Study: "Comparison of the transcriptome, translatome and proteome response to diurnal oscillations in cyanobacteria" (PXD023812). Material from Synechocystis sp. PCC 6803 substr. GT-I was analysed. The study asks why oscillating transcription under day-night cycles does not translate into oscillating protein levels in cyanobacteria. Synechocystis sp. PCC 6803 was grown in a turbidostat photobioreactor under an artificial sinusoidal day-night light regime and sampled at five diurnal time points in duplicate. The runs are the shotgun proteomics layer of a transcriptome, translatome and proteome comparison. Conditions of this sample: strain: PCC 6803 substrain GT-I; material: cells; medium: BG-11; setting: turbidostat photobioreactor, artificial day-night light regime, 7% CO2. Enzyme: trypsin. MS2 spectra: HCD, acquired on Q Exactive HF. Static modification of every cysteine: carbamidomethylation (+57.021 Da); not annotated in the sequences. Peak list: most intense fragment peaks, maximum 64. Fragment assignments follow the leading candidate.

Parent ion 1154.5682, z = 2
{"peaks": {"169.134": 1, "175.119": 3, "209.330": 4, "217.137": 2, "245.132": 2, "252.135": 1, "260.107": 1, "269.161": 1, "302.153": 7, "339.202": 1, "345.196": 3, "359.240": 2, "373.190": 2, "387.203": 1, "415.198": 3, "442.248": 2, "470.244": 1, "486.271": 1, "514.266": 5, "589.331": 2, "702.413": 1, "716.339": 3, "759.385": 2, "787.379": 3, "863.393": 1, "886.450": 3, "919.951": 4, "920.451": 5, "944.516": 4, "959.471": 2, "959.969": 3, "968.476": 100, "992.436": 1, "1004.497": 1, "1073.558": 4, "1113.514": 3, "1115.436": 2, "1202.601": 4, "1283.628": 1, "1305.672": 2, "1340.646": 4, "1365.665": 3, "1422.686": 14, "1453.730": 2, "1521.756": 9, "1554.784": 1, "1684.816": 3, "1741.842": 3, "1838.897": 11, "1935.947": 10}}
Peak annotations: {"968.476": "y18²⁺", "1422.686": "y13", "1838.897": "y17", "1935.947": "y18", "1521.756": "y14", "302.153": "b3", "514.266": "internal PPGYV", "920.451": "y17²⁺+i", "1202.601": "y11", "919.951": "y17²⁺", "1073.558": "y10", "944.516": "y9", "345.196": "a4", "175.119": "y1", "1741.842": "y16", "787.379": "b8", "415.198": "internal PPGY", "886.450": "b9", "959.969": "y18-NH3²⁺", "1365.665": "y12", "1684.816": "y15", "359.240": "y3", "442.248": "a5", "373.190": "b4", "959.471": "y18-H2O²⁺", "589.331": "y5", "217.137": "a2", "245.132": "b2", "759.385": "a8", "702.413": "y6", "252.135": "internal PPG", "260.107": "internal MGA", "470.244": "b5"}
Best candidate: LMGAPPGYVGYEEGGQLTEAIR - almost certain, 99%
Elemental formula: C102H158N26O33S
Precursor error: +0.6 ppm
Matched intensity: 88%
Cleavages seen: 16 of 21
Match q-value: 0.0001
From protein: Chaperone protein ClpB 2 (clpB2, P74361)
Position in protein: 652-673
Species: Synechocystis sp.
Order not shown by the fragments: L1-M2, G14-Q16, T18-E19, A20-I21